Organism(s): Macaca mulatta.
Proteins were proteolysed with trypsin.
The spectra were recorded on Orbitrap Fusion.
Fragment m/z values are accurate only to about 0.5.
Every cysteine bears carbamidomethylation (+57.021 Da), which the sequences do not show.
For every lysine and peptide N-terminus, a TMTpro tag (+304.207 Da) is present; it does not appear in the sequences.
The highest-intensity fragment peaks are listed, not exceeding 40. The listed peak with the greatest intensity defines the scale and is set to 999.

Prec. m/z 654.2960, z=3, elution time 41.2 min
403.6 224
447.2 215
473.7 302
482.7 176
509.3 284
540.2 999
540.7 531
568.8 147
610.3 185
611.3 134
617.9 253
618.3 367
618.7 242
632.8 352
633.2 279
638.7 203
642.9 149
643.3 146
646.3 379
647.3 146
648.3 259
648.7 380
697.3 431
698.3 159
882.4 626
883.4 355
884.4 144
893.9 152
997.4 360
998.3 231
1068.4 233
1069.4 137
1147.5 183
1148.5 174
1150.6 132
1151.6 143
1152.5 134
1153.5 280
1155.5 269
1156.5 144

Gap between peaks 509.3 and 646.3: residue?
With a residue mass of 137.1, histidine (H) matches the gap of 137.0.

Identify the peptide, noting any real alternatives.
GFHCSADGQSCFQR
Reliability: secure

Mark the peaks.
403.6  b4++
447.2  b5++
482.7  b6++
509.3  b2
540.2  b7++
568.8  b8++
610.3  y4
618.3  a3
632.8  b9++
646.3  b3
647.3  b3 iso1
648.7  precursor-H2O+++
697.3  y5
698.3  y5 iso1
882.4  y7
883.4  y7 iso1
893.9  b13++
997.4  y8
998.3  y8 iso1
1068.4  y9
1069.4  y9 iso1
1155.5  y10
1156.5  y10 iso1